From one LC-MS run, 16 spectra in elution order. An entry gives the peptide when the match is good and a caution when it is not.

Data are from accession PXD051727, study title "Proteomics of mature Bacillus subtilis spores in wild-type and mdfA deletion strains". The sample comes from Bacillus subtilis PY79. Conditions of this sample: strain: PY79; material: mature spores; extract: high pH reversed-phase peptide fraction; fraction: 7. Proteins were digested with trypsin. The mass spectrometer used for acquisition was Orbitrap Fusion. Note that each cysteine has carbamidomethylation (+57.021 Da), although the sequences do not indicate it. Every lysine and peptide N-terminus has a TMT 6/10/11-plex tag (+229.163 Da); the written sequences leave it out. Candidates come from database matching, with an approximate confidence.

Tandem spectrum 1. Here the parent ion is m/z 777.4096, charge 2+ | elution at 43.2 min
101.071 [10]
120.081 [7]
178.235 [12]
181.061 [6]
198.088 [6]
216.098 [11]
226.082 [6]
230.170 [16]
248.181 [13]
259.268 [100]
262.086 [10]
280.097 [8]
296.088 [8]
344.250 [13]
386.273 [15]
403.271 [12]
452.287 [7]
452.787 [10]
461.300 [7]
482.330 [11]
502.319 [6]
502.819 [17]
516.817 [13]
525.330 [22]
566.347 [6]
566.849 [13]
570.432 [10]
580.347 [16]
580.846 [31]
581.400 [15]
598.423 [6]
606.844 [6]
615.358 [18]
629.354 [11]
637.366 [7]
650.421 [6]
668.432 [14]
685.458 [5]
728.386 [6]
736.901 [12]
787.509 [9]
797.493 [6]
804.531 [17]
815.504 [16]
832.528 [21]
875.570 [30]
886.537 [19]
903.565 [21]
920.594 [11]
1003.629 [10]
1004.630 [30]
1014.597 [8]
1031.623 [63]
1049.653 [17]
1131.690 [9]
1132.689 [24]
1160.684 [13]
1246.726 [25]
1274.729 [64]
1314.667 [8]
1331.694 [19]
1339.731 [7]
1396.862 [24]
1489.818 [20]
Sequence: RLVSFAEQNM(ox)GG (90%)
Peak identities: 101.07 -> imm Q, 120.08 -> imm F, 216.10 -> y3-CH4SO, 230.17 -> whole tag, 262.09 -> y3-H2O, 280.10 -> y3, 386.27 -> b1, 452.29 -> b6++, 482.33 -> b2-NH3, 570.43 -> a3, 580.85 -> b8++, 581.40 -> b3-NH3, 598.42 -> b3, 629.35 -> b9-NH3++, 668.43 -> b4-NH3, 685.46 -> b4, 804.53 -> a5, 815.50 -> b5-NH3, 832.53 -> b5, 875.57 -> a6, 886.54 -> b6-NH3, 903.57 -> b6, 1014.60 -> b7-H2O, 1160.68 -> b8

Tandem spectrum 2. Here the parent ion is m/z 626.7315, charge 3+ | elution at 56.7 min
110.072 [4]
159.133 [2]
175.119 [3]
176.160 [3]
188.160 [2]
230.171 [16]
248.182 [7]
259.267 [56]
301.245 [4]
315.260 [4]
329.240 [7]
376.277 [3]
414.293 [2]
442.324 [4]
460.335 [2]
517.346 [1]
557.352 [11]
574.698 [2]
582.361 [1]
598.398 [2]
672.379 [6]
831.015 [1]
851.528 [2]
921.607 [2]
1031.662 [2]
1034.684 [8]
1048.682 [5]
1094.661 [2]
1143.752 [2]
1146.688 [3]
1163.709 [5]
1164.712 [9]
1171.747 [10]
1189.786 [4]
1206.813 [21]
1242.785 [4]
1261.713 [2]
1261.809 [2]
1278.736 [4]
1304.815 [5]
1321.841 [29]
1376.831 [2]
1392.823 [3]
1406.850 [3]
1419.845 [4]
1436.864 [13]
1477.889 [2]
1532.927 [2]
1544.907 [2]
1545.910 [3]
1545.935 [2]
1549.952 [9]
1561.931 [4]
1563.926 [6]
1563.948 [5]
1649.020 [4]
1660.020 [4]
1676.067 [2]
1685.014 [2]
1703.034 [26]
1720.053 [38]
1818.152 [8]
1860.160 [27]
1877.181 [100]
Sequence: VLN(deam)DKFGIKR (98%)
Peak identities: 175.12 -> y1, 230.17 -> whole tag, 301.25 -> a1, 329.24 -> b1, 442.32 -> b2, 557.35 -> b3, 672.38 -> b4, 1189.79 -> y6-NH3, 1206.81 -> y6, 1304.82 -> y7-NH3, 1321.84 -> y7, 1419.85 -> y8-NH3, 1436.86 -> y8, 1532.93 -> y9-NH3, 1549.95 -> y9

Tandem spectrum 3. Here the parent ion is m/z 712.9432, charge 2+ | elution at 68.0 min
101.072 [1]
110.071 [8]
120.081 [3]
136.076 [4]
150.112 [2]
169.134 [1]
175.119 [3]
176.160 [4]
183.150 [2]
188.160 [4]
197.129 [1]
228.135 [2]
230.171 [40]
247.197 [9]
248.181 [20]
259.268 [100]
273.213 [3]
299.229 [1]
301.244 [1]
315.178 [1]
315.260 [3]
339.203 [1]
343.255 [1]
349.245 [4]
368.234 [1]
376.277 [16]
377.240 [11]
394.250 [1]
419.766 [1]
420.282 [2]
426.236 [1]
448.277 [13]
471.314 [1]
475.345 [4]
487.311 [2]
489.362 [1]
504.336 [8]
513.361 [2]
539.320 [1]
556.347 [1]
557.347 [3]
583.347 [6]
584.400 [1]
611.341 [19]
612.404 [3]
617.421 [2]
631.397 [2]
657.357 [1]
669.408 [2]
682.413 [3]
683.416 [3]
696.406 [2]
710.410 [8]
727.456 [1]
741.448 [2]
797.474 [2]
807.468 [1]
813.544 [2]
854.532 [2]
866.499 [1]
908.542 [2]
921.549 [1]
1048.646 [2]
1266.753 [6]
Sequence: FAYVPIQK with an M+1 precursor (99%)
Peak identities: 101.07 -> imm Q, 120.08 -> imm F, 136.08 -> imm Y, 230.17 -> whole tag, 339.20 -> internal PIQ, 349.25 -> a1, 376.28 -> y1, 377.24 -> b1, 420.28 -> a2, 448.28 -> b2, 487.31 -> y2-NH3, 504.34 -> y2, 583.35 -> a3, 611.34 -> b3, 617.42 -> y3, 682.41 -> a4, 683.42 -> a4 isotope, 710.41 -> b4, 807.47 -> b5, 813.54 -> y5

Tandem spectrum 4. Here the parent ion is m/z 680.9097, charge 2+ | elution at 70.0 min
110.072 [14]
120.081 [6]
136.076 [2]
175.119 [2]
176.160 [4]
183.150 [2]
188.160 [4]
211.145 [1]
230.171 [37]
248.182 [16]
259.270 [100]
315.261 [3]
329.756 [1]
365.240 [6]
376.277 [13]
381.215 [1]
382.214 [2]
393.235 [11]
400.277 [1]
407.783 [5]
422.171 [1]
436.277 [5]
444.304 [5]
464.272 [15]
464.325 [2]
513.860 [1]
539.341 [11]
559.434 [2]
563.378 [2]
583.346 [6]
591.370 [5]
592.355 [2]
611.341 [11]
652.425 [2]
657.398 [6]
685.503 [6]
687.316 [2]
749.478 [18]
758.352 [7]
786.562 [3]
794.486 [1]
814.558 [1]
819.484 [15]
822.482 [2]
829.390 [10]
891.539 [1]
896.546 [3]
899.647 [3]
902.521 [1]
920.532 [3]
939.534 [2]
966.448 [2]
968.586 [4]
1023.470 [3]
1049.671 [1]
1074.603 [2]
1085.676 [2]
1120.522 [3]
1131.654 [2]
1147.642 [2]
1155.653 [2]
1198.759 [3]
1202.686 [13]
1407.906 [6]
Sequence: YAFPIYK with an M+1 precursor (99%)
Peak identities: 120.08 -> imm F, 136.08 -> imm Y, 230.17 -> whole tag, 365.24 -> a1, 376.28 -> y1, 393.24 -> b1, 436.28 -> a2, 464.27 -> b2, 539.34 -> y2, 583.35 -> a3, 611.34 -> b3, 652.43 -> y3, 749.48 -> y4, 896.55 -> y5

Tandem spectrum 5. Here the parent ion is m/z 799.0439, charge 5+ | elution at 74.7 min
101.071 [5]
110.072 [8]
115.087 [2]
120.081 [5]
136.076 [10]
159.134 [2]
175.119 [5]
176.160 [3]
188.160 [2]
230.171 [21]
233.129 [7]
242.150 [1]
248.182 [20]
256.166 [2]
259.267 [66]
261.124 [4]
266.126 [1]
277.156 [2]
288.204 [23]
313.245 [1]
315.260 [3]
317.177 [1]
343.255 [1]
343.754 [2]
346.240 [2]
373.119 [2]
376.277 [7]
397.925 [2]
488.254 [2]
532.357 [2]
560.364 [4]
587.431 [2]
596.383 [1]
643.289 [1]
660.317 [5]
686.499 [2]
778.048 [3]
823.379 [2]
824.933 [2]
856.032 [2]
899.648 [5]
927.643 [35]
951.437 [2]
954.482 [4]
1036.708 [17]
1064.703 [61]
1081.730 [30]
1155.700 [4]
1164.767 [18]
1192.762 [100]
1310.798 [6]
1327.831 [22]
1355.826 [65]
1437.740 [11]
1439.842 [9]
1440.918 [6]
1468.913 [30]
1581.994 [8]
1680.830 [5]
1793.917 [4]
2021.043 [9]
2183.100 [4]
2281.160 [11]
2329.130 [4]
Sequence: KVLQHQYLLQPYLNIQDKEQYPCDIR with an M+1 precursor (98%)
Peak identities: 101.07 -> imm Q, 110.07 -> imm H, 136.08 -> imm Y, 175.12 -> y1, 230.17 -> whole tag, 233.13 -> internal PY-CO, 242.15 -> internal LQ, 261.12 -> internal PY, 266.13 -> internal QH, 277.16 -> internal YL, 288.20 -> y2, 343.75 -> b2++, 373.12 -> internal PCD, 488.25 -> internal PYLN, 587.43 -> b1, 643.29 -> y5-NH3, 660.32 -> y5, 686.50 -> b2, 823.38 -> y6, 899.65 -> a4, 927.64 -> b4, 951.44 -> y7, 954.48 -> y13++, 1036.71 -> a5, 1064.70 -> b5, 1155.70 -> b15++, 1164.77 -> a6, 1192.76 -> b6, 1327.83 -> a7, 1355.83 -> b7, 1437.74 -> y9, 1440.92 -> a8, 1468.91 -> b8, 1581.99 -> b9, 1680.83 -> y11, 1793.92 -> y12, 2021.04 -> y14, 2281.16 -> y16

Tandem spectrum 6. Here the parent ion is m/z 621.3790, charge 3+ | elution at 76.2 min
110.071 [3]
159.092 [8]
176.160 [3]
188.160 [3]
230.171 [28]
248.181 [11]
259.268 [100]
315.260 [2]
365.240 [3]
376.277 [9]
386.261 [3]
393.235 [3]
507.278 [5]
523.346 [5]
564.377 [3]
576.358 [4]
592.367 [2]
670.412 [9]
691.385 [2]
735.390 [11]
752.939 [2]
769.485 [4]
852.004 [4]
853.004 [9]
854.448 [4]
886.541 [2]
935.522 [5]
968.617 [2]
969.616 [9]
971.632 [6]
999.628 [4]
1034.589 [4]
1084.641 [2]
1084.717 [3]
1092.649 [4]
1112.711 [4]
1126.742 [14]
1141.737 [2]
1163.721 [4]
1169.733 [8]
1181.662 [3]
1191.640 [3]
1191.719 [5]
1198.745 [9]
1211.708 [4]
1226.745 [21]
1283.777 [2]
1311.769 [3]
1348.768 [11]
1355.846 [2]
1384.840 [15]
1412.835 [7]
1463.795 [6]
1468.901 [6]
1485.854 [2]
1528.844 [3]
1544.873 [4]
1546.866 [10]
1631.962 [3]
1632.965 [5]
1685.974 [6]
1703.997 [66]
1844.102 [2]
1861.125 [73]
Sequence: YNIDKVFFK with an M+1 precursor (90%)
Peak identities: 230.17 -> whole tag, 365.24 -> a1, 376.28 -> y1, 393.24 -> b1, 507.28 -> b2, 523.35 -> y2, 592.37 -> a3, 670.41 -> y3, 735.39 -> b4, 769.49 -> y4, 1092.65 -> b5, 1126.74 -> y5, 1163.72 -> a6, 1191.72 -> b6, 1468.90 -> y8, 1485.85 -> b8, 1861.13 -> p

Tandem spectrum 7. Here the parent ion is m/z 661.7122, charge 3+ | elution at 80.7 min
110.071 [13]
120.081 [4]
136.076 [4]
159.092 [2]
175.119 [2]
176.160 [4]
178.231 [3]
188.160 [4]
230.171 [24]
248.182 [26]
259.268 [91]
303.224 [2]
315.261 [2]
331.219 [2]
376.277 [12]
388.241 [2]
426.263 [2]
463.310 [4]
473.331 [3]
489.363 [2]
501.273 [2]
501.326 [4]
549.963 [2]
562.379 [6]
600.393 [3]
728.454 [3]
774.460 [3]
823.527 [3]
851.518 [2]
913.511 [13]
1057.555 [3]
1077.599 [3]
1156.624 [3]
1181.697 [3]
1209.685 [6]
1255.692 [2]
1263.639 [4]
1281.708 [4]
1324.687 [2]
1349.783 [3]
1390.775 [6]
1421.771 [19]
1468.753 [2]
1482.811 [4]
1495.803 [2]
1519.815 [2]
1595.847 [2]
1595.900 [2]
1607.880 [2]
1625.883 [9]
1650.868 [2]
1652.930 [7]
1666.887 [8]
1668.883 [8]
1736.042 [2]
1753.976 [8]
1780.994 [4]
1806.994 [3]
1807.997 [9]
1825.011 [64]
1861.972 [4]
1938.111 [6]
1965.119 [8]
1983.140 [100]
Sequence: no peptide assigned

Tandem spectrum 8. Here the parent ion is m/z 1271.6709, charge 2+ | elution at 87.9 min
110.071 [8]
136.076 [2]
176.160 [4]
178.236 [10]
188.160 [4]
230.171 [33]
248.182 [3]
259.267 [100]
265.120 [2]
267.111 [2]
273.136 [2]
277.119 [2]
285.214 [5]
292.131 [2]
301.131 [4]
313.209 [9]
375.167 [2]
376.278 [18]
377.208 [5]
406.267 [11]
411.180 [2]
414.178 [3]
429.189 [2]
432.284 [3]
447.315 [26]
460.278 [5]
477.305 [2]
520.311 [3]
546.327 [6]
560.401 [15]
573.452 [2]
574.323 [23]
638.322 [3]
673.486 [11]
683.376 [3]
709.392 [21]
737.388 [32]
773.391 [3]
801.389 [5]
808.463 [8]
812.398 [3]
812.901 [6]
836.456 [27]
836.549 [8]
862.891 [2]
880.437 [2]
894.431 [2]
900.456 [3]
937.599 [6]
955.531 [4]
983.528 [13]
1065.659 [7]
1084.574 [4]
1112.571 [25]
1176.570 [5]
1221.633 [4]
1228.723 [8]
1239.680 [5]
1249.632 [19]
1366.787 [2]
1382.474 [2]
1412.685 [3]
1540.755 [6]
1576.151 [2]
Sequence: M(ox)FNYVFEHYQTYLIAK with an M+1 precursor (99%)
Peak identities: 110.07 -> imm H, 136.08 -> imm Y, 230.17 -> whole tag, 376.28 -> y1, 377.21 -> b1, 414.18 -> internal FEH, 429.19 -> internal HYQ, 447.32 -> y2, 460.28 -> b2-CH4SO, 560.40 -> y3, 574.32 -> b3-CH4SO, 638.32 -> b3, 673.49 -> y4, 737.39 -> b4-CH4SO, 773.39 -> a4, 801.39 -> b4, 836.46 -> b5-CH4SO, 836.55 -> y5, 900.46 -> b5, 937.60 -> y6, 983.53 -> b6-CH4SO, 1065.66 -> y7, 1112.57 -> b7-CH4SO, 1176.57 -> b7, 1228.72 -> y8, 1249.63 -> b8-CH4SO, 1412.69 -> b9-CH4SO, 1540.76 -> b10-CH4SO

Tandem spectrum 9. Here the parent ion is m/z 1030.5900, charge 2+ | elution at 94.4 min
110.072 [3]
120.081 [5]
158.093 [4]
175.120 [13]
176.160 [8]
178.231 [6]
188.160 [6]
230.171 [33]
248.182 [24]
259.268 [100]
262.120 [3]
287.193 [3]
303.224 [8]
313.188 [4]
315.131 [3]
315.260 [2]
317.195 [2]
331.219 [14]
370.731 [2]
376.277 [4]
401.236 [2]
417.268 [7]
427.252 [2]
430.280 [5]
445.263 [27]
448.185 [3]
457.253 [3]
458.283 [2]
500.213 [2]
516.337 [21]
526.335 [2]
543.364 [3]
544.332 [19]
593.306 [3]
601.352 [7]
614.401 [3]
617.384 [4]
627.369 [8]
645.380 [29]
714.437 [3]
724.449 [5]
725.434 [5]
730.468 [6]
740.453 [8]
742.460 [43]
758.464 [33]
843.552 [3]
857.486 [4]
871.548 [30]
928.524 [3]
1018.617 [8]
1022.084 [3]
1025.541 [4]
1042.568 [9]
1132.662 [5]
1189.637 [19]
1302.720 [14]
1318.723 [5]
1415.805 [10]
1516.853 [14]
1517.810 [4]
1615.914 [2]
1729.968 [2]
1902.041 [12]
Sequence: TNVTLIFNAN(deam)QALLAAR (99%)
Peak identities: 120.08 -> imm F, 158.09 -> y1-NH3, 175.12 -> y1, 230.17 -> whole tag, 262.12 -> internal FN, 303.22 -> a1, 313.19 -> internal QAL, 315.13 -> internal AN(deam)Q, 317.20 -> y3, 331.22 -> b1, 417.27 -> a2, 427.25 -> b2-H2O, 430.28 -> y4, 445.26 -> b2, 448.19 -> internal FNAN(deam), 516.34 -> a3, 526.34 -> y5-NH3, 543.36 -> y5, 544.33 -> b3, 614.40 -> y6, 617.38 -> a4, 627.37 -> b4-H2O, 645.38 -> b4, 725.43 -> y7-NH3, 730.47 -> a5, 740.45 -> b5-H2O, 742.46 -> y7, 758.46 -> b5, 843.55 -> a6, 857.49 -> y8, 871.55 -> b6, 928.52 -> y9, 1018.62 -> b7, 1022.08 -> p-NH3++, 1025.54 -> y10-NH3, 1042.57 -> y10, 1132.66 -> b8, 1189.64 -> y11, 1302.72 -> y12, 1318.72 -> b10, 1415.81 -> y13, 1516.85 -> y14, 1517.81 -> b12, 1615.91 -> y15, 1729.97 -> y16

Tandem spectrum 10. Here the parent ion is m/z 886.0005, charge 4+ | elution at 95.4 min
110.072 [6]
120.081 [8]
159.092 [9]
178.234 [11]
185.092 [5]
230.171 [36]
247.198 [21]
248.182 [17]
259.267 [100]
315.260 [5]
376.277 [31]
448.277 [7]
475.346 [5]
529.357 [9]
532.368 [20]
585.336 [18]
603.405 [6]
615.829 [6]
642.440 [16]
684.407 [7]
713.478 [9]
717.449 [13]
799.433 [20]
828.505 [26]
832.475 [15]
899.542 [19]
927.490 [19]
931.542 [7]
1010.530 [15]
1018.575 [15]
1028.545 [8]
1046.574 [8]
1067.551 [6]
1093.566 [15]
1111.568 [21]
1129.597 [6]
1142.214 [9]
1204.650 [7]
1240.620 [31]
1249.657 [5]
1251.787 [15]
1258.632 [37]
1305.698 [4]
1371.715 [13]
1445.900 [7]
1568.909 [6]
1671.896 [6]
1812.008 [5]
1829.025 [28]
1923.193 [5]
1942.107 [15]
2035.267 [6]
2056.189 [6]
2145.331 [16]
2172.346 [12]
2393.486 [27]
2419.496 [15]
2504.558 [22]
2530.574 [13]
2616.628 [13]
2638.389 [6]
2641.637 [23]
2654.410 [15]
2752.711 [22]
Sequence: AFHVDQTTELLILPYTTDKGNFSIK with an M+2 precursor (99%)
Peak identities: 110.07 -> imm H, 120.08 -> imm F, 230.17 -> whole tag, 376.28 -> y1, 448.28 -> b2, 585.34 -> b3, 684.41 -> b4, 799.43 -> b5, 927.49 -> b6, 1010.53 -> b7-H2O, 1028.55 -> b7, 1111.57 -> b8-H2O, 1129.60 -> b8, 1240.62 -> b9-H2O, 1251.79 -> y7, 1258.63 -> b9, 1371.72 -> b10, 1568.91 -> y10, 1812.01 -> y12-NH3, 1829.03 -> y12, 1942.11 -> y13

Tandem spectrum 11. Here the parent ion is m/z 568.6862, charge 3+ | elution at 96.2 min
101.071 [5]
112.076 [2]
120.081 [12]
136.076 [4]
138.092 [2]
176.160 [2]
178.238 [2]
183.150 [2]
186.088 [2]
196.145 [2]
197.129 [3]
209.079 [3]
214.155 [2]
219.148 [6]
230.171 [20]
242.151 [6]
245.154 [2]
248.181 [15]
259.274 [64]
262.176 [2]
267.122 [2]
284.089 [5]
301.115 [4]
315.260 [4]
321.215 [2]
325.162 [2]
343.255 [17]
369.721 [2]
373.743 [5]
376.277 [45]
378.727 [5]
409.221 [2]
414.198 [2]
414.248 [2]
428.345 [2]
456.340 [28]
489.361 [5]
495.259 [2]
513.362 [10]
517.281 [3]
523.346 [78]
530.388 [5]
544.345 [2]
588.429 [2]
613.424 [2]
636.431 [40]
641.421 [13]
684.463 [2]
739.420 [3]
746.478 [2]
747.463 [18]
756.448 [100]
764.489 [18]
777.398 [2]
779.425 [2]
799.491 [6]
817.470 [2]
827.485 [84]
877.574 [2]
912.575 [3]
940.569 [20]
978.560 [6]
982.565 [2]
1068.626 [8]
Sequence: LIGQN(deam)ALQLFK (99%)
Peak identities: 101.07 -> imm Q, 120.08 -> imm F, 186.09 -> internal GQ, 214.16 -> internal LQ-CO, 230.17 -> whole tag, 242.15 -> internal LQ, 262.18 -> y2++, 301.12 -> internal GQN(deam), 315.26 -> a1, 343.26 -> b1, 376.28 -> y1, 414.20 -> internal IGQN(deam), 428.35 -> a2, 456.34 -> b2, 513.36 -> b3, 523.35 -> y2, 613.42 -> a4, 636.43 -> y3, 641.42 -> b4, 739.42 -> b5-NH3, 746.48 -> y4-H2O, 747.46 -> y4-NH3, 756.45 -> b5, 764.49 -> y4, 799.49 -> a6, 827.49 -> b6, 877.57 -> y5, 912.58 -> a7, 940.57 -> b7, 1068.63 -> b8

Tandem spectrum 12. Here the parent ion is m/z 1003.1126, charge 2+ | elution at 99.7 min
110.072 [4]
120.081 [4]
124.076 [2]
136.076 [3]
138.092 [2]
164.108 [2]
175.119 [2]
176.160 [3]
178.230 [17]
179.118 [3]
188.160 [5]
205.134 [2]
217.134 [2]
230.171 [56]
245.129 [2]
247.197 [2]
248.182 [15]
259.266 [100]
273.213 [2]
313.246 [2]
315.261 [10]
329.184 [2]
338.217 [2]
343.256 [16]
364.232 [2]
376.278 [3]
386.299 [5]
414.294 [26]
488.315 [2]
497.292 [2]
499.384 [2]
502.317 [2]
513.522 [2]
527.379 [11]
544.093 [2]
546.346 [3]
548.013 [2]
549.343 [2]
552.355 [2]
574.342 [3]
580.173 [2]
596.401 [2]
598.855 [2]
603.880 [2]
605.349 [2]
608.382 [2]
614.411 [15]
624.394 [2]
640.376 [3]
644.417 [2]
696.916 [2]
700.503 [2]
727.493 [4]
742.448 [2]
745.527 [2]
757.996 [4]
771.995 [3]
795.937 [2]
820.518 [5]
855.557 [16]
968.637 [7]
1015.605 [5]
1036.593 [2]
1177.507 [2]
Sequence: LAISLQISEKPFTV with an M+1 precursor (99%)
Peak identities: 120.08 -> imm F, 230.17 -> whole tag, 315.26 -> a1, 329.18 -> internal SLQ, 343.26 -> b1, 386.30 -> a2, 414.29 -> b2, 499.38 -> a3, 527.38 -> b3, 574.34 -> internal SEK, 596.40 -> b4-H2O, 614.41 -> b4, 727.49 -> b5, 820.52 -> y5, 855.56 -> b6, 968.64 -> b7, 1036.59 -> y7

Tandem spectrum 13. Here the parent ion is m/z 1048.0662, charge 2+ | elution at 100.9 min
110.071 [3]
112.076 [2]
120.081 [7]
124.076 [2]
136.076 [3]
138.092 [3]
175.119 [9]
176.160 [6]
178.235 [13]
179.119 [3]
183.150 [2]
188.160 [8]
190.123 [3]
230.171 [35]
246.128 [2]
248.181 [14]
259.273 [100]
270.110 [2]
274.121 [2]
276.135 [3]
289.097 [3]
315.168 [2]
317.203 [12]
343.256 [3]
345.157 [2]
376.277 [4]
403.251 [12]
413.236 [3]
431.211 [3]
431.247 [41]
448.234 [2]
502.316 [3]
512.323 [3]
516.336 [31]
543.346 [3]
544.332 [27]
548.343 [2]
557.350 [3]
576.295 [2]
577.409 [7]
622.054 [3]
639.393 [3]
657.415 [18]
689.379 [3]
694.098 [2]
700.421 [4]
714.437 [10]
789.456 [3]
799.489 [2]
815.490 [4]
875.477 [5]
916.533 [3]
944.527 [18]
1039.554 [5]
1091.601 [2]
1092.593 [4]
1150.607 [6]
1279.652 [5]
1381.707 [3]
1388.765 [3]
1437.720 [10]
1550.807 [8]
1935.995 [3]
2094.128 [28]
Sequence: SNILGTEFQSVLQCIR with an M+1 precursor (99%)
Peak identities: 120.08 -> imm F, 175.12 -> y1, 230.17 -> whole tag, 246.13 -> internal CI-CO, 274.12 -> internal CI, 276.14 -> internal FQ, 289.10 -> internal QC, 315.17 -> internal QSV, 317.20 -> b1, 403.25 -> a2, 413.24 -> b2-H2O, 431.21 -> y3-NH3, 431.25 -> b2, 448.23 -> y3, 516.34 -> a3, 544.33 -> b3, 576.30 -> y4, 657.42 -> b4, 689.38 -> y5, 714.44 -> b5, 815.49 -> b6, 875.48 -> y7, 916.53 -> a7, 944.53 -> b7, 1091.60 -> b8, 1150.61 -> y9, 1279.65 -> y10, 1437.72 -> y12, 1550.81 -> y13, 2094.13 -> p

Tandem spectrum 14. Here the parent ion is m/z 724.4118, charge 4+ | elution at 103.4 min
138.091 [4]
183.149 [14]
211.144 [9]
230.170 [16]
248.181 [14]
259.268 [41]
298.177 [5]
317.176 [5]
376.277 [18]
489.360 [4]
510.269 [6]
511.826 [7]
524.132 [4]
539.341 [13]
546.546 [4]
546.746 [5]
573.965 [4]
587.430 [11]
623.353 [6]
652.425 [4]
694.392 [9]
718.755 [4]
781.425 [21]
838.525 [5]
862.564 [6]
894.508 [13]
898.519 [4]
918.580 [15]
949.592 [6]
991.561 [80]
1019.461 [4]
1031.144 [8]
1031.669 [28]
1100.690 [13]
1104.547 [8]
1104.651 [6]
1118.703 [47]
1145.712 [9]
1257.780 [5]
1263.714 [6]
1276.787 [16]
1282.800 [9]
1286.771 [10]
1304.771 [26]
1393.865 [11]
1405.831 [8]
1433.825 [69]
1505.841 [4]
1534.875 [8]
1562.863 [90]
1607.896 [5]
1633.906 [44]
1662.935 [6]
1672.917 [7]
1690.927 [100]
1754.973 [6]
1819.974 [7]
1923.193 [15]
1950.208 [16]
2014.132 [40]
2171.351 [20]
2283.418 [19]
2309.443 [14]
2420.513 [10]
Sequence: KPAYLSWEEAGVLPLSALTAYR with an M+1 precursor (99%)
Peak identities: 183.15 -> internal LP-CO, 211.14 -> internal LP, 230.17 -> whole tag, 298.18 -> internal PLS, 510.27 -> y4, 587.43 -> b1, 623.35 -> y5, 694.39 -> y6, 781.43 -> y7, 894.51 -> y8, 918.58 -> b4, 991.56 -> y9, 1031.67 -> b5, 1100.69 -> b6-H2O, 1104.65 -> y10, 1118.70 -> b6, 1276.79 -> a7, 1286.77 -> b7-H2O, 1304.77 -> b7, 1405.83 -> a8, 1433.83 -> b8, 1534.88 -> a9, 1562.86 -> b9, 1633.91 -> b10, 1662.94 -> a11, 1672.92 -> b11-H2O, 1690.93 -> b11

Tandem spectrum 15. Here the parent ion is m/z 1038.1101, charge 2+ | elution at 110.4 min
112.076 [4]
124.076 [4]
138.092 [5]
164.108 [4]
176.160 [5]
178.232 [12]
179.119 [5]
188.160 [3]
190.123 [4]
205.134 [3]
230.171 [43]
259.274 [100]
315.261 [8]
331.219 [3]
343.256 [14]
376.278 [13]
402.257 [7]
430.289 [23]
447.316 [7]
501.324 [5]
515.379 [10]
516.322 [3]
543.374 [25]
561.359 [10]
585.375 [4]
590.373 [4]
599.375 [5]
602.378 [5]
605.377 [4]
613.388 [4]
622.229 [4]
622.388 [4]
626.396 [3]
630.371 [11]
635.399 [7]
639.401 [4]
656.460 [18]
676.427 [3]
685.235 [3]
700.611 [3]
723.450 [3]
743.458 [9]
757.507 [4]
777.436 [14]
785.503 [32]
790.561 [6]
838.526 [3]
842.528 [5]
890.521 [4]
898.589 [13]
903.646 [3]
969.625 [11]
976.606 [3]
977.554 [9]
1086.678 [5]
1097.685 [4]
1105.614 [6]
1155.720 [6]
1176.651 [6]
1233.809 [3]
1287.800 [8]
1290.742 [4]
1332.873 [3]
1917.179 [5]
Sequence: LSLIELAQSISENAK with an M+1 precursor (99%)
Peak identities: 230.17 -> whole tag, 315.26 -> a1, 343.26 -> b1, 376.28 -> y1, 430.29 -> b2, 447.32 -> y2, 515.38 -> a3, 543.37 -> b3, 561.36 -> y3, 656.46 -> b4, 757.51 -> a5, 777.44 -> y5, 785.50 -> b5, 890.52 -> y6, 898.59 -> b6, 969.63 -> b7, 977.55 -> y7, 1097.69 -> b8, 1105.61 -> y8, 1176.65 -> y9

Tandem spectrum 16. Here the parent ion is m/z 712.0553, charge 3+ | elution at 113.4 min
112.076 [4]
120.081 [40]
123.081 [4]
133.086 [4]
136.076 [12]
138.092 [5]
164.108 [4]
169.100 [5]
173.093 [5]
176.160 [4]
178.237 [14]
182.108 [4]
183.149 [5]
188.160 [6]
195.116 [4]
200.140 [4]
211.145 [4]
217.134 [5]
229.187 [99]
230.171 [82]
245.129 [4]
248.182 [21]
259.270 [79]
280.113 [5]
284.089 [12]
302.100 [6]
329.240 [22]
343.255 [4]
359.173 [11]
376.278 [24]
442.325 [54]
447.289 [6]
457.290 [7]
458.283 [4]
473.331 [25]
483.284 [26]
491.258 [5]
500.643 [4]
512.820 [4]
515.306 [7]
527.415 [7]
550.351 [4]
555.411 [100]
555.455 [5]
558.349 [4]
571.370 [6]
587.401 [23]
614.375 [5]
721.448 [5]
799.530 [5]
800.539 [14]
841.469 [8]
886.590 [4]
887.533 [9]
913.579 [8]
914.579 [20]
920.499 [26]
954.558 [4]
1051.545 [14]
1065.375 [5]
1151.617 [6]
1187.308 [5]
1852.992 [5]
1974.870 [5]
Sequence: IDLFSDMVYVFTPK with an M+1 precursor (90%)
Peak identities: 120.08 -> imm F, 136.08 -> imm Y, 230.17 -> whole tag, 343.26 -> b1, 376.28 -> y1, 458.28 -> b2, 473.33 -> y2, 483.28 -> y6-H2O++, 571.37 -> b3, 721.45 -> y4, 920.50 -> b6, 1051.55 -> b7